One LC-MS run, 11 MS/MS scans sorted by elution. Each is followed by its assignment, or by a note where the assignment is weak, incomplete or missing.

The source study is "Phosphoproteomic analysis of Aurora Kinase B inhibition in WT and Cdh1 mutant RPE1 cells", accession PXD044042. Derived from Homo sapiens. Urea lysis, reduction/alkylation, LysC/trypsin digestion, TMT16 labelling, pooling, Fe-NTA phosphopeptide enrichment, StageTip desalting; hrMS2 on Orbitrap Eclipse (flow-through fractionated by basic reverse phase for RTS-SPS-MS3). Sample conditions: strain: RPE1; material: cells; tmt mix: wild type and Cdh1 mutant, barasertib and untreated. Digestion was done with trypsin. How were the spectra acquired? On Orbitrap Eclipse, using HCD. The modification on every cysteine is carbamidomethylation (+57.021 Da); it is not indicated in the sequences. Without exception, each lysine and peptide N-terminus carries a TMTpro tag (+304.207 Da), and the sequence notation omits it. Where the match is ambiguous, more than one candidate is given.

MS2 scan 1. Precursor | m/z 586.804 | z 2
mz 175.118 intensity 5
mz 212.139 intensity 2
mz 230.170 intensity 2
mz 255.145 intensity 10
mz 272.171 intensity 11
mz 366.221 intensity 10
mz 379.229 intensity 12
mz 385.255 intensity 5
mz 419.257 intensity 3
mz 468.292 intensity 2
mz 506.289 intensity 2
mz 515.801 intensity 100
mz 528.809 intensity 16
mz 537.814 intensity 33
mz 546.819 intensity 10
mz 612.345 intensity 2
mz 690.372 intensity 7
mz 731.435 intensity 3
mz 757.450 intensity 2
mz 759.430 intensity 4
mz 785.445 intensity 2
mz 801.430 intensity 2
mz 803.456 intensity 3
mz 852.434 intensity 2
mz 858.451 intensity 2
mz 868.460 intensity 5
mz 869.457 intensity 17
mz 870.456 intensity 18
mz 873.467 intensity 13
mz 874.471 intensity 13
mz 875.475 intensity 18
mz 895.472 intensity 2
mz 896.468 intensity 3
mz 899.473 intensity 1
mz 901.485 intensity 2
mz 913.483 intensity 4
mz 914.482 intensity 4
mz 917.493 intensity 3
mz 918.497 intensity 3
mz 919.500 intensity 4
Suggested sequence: NSTT[+79.9663]LPR
Certainty: 0.75
Also possible: NST[+79.9663]TLPR (0.20)
Assigned peaks, taking the likeliest candidate:
* 175.12 = y1
* 272.17 = y2
* 385.26 = y3
* 419.26 = b1
* 506.29 = b2
* 255.15 = y2-NH3
* 468.29 = y4-H3PO4
* 690.37 = b4-H3PO4
* 803.46 = b5-H3PO4
* 537.81 = precursor-H3PO4++

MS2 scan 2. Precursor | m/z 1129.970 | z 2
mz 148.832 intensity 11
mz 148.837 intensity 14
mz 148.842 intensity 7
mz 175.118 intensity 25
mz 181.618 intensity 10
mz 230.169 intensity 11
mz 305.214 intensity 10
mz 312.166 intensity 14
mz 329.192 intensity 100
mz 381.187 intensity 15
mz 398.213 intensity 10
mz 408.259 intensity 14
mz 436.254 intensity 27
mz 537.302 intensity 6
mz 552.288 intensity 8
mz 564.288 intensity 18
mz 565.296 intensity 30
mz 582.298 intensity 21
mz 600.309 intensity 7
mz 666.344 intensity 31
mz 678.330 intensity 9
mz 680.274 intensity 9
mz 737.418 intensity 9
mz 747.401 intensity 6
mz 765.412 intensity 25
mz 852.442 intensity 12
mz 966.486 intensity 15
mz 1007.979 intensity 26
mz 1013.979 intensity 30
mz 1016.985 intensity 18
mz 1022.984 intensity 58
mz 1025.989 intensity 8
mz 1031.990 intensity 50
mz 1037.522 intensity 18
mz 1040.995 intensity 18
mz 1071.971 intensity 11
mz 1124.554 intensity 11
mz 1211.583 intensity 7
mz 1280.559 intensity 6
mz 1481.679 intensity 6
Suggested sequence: METVSNASSSS[+79.9663]NPSS[+79.9663]PGR
Certainty: 0.55
Also possible: METVSNASSS[+79.9663]SNPSS[+79.9663]PGR (0.35); METVSNASS[+79.9663]SSNPSS[+79.9663]PGR (0.05)
Assigned peaks, taking the likeliest candidate:
* 175.12 = y1
* 329.19 = y3
* 680.27 = y6
* 436.25 = b1
* 565.30 = b2
* 666.34 = b3
* 765.41 = b4
* 852.44 = b5
* 966.49 = b6
* 1037.52 = b7
* 1124.55 = b8
* 1211.58 = b9
* 312.17 = y3-NH3
* 398.21 = y4-H3PO4
* 582.30 = y6-H3PO4
* 747.40 = b4-H2O
* 1481.68 = b12-H3PO4
* 408.26 = a1
* 537.30 = a2
* 737.42 = a4
* 305.21 = intact tag

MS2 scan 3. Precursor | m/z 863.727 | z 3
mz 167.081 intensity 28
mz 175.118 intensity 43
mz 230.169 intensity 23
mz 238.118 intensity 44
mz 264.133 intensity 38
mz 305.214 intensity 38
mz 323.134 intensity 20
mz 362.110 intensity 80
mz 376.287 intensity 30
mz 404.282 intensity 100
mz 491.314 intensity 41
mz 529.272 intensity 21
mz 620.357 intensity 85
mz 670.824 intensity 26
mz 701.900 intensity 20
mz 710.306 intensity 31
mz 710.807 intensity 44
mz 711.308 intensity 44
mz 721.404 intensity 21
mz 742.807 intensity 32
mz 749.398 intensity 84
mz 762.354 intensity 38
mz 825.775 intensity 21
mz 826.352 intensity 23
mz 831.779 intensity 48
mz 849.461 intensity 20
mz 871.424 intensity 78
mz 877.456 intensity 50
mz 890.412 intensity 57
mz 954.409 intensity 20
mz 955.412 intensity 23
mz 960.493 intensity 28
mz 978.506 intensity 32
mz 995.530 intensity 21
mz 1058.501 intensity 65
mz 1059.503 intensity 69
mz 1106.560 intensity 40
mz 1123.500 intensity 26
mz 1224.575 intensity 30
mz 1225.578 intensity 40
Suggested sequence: VSEEQTQPPS[+79.9663]PAGAGM[+15.9949]STAMGR
Certainty: 0.60
Also possible: VSEEQTQPPS[+79.9663]PAGAGMSTAM[+15.9949]GR (0.30)
Assigned peaks, taking the likeliest candidate:
* 175.12 = y1
* 826.35 = y8
* 954.41 = y10
* 404.28 = b1
* 491.31 = b2
* 620.36 = b3
* 749.40 = b4
* 877.46 = b5
* 978.51 = b6
* 1106.56 = b7
* 762.35 = y8-CH4SO
* 890.41 = y10-CH4SO
* 1058.50 = y12-CH4SO
* 960.49 = b6-H2O
* 376.29 = a1
* 721.40 = a4
* 849.46 = a5
* 362.11 = internal-PPS[+79.9663]
* 305.21 = intact tag
* 955.41 = y10 isotope
* 1059.50 = y12-CH4SO isotope

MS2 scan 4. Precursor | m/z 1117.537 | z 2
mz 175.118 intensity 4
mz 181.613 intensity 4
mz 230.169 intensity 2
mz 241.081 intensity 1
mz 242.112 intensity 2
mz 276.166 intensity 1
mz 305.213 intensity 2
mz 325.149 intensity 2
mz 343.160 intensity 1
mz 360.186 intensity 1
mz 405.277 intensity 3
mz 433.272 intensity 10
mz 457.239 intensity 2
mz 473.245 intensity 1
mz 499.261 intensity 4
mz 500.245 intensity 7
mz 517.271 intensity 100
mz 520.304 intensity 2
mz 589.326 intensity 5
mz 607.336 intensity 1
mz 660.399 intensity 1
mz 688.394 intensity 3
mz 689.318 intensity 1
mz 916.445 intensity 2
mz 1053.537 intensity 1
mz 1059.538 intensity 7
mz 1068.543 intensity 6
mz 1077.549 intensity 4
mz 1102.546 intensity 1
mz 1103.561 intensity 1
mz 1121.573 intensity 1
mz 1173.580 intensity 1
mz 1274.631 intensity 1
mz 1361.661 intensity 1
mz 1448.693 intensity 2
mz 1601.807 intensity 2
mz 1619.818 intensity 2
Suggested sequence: QSS[+79.9663]VSSTASVNLGDPGSTR
Certainty: 0.85
Also possible: QSSVS[+79.9663]STASVNLGDPGSTR (0.10)
Calculated mass: 2233.0548 Da; Intensity explained: 84%
Assigned peaks, taking the likeliest candidate:
* 175.12 = y1
* 276.17 = y2
* 517.27 = y5
* 689.32 = y7
* 916.45 = y9
* 1102.55 = y11
* 1173.58 = y12
* 1274.63 = y13
* 1361.66 = y14
* 1448.69 = y15
* 433.27 = b1
* 520.30 = b2
* 499.26 = y5-H2O
* 500.25 = y5-NH3
* 589.33 = b3-H3PO4
* 688.39 = b4-H3PO4
* 1121.57 = b9-H3PO4
* 1619.82 = b14-H3PO4
* 405.28 = a1
* 1068.54 = precursor-H3PO4++
* 242.11 = internal-PGS
* 343.16 = internal-PGST
* 305.21 = intact tag

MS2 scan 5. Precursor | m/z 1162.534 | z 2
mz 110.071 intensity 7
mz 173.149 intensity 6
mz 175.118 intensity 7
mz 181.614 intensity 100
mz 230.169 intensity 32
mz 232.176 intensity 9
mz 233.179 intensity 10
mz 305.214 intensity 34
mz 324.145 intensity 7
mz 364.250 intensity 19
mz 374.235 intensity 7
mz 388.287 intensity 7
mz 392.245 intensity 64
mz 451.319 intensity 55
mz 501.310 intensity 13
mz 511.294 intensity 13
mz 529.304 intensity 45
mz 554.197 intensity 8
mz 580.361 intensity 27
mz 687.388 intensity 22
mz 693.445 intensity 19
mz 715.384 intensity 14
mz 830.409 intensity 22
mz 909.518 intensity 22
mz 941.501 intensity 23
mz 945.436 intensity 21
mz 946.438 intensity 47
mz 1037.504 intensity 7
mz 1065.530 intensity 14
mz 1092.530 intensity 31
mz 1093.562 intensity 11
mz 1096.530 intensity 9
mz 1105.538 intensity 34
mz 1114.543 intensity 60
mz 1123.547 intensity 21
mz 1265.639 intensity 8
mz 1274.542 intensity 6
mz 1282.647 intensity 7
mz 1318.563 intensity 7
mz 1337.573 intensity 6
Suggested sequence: SHWDDSTS[+79.9663]DSELEK
Certainty: 0.75
Also possible: SHWDDS[+79.9663]TSDSELEK (0.15); SHWDDST[+79.9663]SDSELEK (0.05)
Assigned peaks, taking the likeliest candidate:
* 451.32 = y1
* 580.36 = y2
* 693.45 = y3
* 909.52 = y5
* 392.25 = b1
* 529.30 = b2
* 715.38 = b3
* 830.41 = b4
* 945.44 = b5
* 1093.56 = y7-H3PO4
* 511.29 = b2-H2O
* 364.25 = a1
* 501.31 = a2
* 687.39 = a3
* 324.15 = internal-HW
* 554.20 = internal-HWDD
* 110.07 = imm(H)
* 305.21 = intact tag

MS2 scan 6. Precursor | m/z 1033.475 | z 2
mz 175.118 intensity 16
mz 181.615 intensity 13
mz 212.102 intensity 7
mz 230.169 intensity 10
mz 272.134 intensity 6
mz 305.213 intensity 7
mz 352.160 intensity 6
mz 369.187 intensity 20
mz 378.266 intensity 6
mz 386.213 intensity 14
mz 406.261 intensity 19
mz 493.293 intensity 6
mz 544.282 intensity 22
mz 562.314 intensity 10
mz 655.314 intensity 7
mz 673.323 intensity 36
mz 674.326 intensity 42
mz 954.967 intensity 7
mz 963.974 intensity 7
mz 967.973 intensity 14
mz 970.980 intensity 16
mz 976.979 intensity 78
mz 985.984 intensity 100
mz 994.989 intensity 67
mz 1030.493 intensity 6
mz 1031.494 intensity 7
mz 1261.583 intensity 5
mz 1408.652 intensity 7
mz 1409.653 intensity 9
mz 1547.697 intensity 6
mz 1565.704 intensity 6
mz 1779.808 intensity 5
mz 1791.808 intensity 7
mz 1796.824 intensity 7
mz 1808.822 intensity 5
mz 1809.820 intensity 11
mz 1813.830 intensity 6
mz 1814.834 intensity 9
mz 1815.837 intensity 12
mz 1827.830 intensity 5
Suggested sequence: TSS[+79.9663]FTEQLDEGTPNR
Certainty: 0.80
Also possible: TSSFT[+79.9663]EQLDEGTPNR (0.20)
Assigned peaks, taking the likeliest candidate:
* 175.12 = y1
* 386.21 = y3
* 544.28 = y5
* 673.32 = y6
* 406.26 = b1
* 493.29 = b2
* 272.13 = y2-NH3
* 369.19 = y3-NH3
* 655.31 = y6-H2O
* 562.31 = b3-H3PO4
* 378.27 = a1
* 305.21 = intact tag

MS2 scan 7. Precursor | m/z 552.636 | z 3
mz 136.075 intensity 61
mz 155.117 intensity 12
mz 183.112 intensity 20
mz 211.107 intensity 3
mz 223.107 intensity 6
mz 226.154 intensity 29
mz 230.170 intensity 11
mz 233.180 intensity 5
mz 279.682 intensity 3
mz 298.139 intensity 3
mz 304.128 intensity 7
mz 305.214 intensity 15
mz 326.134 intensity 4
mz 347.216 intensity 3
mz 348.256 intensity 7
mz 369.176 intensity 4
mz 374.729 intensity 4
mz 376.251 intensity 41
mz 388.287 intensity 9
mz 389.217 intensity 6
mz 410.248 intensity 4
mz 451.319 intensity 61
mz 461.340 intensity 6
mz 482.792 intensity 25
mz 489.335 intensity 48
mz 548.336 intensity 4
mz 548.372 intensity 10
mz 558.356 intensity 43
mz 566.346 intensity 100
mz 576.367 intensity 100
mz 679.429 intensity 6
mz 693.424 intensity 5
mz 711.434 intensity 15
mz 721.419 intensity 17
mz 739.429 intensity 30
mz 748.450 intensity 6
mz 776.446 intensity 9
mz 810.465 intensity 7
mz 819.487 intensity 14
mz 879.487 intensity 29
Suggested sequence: ALSYAS[+79.9663]LDK
Certainty: 0.99
Also possible: none
Calculated mass: 1654.8828 Da; Intensity explained: 79%
Assigned peaks:
* 451.32 = y1
* 566.35 = y2
* 679.43 = y3
* 376.25 = b1
* 489.34 = b2
* 576.37 = b3
* 739.43 = b4
* 810.47 = b5
* 548.34 = y2-H2O
* 748.45 = y4-H3PO4
* 374.73 = y4-H3PO4++
* 819.49 = y5-H3PO4
* 410.25 = y5-H3PO4++
* 558.36 = b3-H2O
* 721.42 = b4-H2O
* 879.49 = b6-H3PO4
* 348.26 = a1
* 461.34 = a2
* 548.37 = a3
* 711.43 = a4
* 136.08 = imm(Y)
* 305.21 = intact tag

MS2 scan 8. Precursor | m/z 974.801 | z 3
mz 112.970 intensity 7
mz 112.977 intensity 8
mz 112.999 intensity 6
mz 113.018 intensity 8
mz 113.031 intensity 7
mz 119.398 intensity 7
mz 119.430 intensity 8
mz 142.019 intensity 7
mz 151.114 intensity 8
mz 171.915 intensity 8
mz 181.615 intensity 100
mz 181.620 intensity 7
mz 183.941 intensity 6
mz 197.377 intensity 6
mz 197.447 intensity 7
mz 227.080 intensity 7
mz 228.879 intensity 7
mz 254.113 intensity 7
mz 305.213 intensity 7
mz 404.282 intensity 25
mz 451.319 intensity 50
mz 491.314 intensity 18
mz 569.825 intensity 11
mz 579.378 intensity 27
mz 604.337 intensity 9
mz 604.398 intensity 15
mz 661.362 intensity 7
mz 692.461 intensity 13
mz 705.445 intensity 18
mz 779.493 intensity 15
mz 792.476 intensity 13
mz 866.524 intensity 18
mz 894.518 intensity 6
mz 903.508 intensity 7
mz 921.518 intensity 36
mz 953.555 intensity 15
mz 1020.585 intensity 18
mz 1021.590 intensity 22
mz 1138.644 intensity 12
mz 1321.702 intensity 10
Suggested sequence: VSITSEVES[+79.9663]TSNS[+79.9663]PSSSSLQK
Certainty: 0.30
Also possible: VSITSEVESTS[+79.9663]NS[+79.9663]PSSSSLQK (0.15); VSITSEVEST[+79.9663]SNS[+79.9663]PSSSSLQK (0.10); VSITSEVESTSNS[+79.9663]PS[+79.9663]SSSLQK (0.10); another sequence or form (0.35)
Assigned peaks, taking the likeliest candidate:
* 451.32 = y1
* 579.38 = y2
* 692.46 = y3
* 779.49 = y4
* 866.52 = y5
* 953.56 = y6
* 404.28 = b1
* 491.31 = b2
* 604.40 = b3
* 705.45 = b4
* 792.48 = b5
* 921.52 = b6
* 1020.59 = b7
* 903.51 = b6-H2O
* 305.21 = intact tag
* 1021.59 = b7 isotope

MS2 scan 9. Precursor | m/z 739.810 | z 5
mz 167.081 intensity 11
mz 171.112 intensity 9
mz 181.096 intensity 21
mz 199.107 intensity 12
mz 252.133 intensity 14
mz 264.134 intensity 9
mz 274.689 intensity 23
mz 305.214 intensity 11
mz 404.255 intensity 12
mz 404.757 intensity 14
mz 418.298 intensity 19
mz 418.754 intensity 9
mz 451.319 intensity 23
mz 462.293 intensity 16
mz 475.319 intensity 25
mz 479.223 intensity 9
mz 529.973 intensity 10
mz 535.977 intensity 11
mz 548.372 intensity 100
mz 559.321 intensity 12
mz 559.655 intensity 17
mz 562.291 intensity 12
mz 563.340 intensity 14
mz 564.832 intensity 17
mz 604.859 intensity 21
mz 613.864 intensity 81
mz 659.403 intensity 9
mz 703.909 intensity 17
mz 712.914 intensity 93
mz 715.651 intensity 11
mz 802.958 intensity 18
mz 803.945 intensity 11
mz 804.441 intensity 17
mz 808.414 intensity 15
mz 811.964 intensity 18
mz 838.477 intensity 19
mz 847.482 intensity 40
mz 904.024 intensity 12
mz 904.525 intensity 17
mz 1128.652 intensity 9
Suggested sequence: KADTTTPTPTAILAPGS[+79.9663]PASPPGSLEPK
Certainty: 0.50
Also possible: KADTTTPTPTAILAPGSPAS[+79.9663]PPGSLEPK (0.40)
Assigned peaks, taking the likeliest candidate:
* 451.32 = y1
* 548.37 = y2
* 274.69 = y2++
* 1128.65 = y8
* 564.83 = y8++
* 462.29 = b3++
* 563.34 = b5++
* 613.86 = b6++
* 712.91 = b8++
* 811.96 = b10++
* 847.48 = b11++
* 904.02 = b12++
* 659.40 = y3-H2O
* 803.95 = y14-H3PO4++
* 604.86 = b6-H2O++
* 703.91 = b8-H2O++
* 802.96 = b10-H2O++
* 838.48 = b11-H2O++
* 171.11 = internal-TP-CO
* 181.10 = internal-TP-H2O
* 199.11 = internal-TP
* 252.13 = internal-PPG
* 305.21 = intact tag
* 804.44 = y14-H3PO4++ isotope
* 904.53 = b12++ isotope

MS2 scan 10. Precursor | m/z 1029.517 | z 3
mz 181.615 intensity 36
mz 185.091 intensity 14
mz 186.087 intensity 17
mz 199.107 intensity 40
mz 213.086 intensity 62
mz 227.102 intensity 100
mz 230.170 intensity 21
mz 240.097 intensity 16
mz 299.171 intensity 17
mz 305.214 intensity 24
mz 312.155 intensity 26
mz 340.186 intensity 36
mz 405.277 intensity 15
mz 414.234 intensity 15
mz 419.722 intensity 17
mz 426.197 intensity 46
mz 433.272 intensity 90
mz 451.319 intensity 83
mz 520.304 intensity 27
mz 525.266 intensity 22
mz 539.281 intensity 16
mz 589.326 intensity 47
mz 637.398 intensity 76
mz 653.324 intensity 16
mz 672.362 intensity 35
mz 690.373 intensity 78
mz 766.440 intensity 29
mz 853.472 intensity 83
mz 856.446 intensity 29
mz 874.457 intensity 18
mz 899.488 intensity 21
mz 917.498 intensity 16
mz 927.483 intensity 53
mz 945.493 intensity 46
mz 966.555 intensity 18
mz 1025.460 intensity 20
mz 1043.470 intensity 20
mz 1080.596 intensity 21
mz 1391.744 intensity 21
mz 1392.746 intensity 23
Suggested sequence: QSS[+79.9663]TPSAPELGQQPDVNISEWK
Certainty: 0.60
Also possible: QSST[+79.9663]PSAPELGQQPDVNISEWK (0.35)
Assigned peaks, taking the likeliest candidate:
* 451.32 = y1
* 637.40 = y2
* 766.44 = y3
* 853.47 = y4
* 966.56 = y5
* 1080.60 = y6
* 1391.74 = y9
* 433.27 = b1
* 520.30 = b2
* 1043.47 = b7
* 589.33 = b3-H3PO4
* 690.37 = b4-H3PO4
* 874.46 = b6-H3PO4
* 945.49 = b7-H3PO4
* 1025.46 = b7-H2O
* 405.28 = a1
* 185.09 = internal-PS
* 186.09 = internal-GQ
* 199.11 = internal-TP
* 213.09 = internal-PD
* 227.10 = internal-PE
* 299.17 = internal-LGQ
* 312.16 = internal-PDV
* 340.19 = internal-PEL
* 414.23 = internal-VNIS
* 426.20 = internal-PDVN
* 525.27 = internal-PELGQ
* 539.28 = internal-PDVNI
* 653.32 = internal-PELGQQ
* 305.21 = intact tag
* 1392.75 = y9 isotope

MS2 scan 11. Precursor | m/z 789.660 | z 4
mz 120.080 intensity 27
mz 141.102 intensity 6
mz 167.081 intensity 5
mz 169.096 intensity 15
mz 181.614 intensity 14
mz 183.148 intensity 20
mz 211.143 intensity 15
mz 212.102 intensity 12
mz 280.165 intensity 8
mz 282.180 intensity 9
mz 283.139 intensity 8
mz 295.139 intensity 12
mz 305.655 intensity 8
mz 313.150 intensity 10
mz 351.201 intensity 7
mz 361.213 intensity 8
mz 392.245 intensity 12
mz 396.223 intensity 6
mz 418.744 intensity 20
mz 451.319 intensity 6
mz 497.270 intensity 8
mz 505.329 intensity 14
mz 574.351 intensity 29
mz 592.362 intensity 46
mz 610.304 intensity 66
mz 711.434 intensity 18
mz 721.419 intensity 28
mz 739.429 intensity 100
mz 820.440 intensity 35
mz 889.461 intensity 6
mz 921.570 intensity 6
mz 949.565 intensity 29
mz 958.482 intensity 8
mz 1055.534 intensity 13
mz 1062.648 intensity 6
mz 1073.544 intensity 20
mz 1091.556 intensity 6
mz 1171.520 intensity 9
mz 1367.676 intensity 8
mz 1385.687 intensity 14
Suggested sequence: SLSFPILNPALSQPSQPSS[+79.9663]PLPGSHGR
Certainty: 0.85
Also possible: another sequence or form (0.15)
Calculated mass: 3154.6137 Da; Intensity explained: 85%
Assigned peaks:
* 610.30 = y6
* 305.66 = y6++
* 820.44 = y8
* 1171.52 = y11
* 392.25 = b1
* 505.33 = b2
* 592.36 = b3
* 739.43 = b4
* 949.57 = b6
* 1062.65 = b7
* 889.46 = y9-H3PO4
* 1073.54 = y11-H3PO4
* 1385.69 = y14-H3PO4
* 574.35 = b3-H2O
* 721.42 = b4-H2O
* 711.43 = a4
* 921.57 = a6
* 141.10 = internal-PA-CO
* 169.10 = internal-PA
* 183.15 = internal-PI-CO
* 211.14 = internal-PI
* 212.10 = internal-NP
* 282.18 = internal-PAL
* 283.14 = internal-NPA
* 295.14 = internal-SQP-H2O
* 313.15 = internal-SQP
* 396.22 = internal-LNPA
* 497.27 = internal-PALSQ
* 120.08 = imm(F)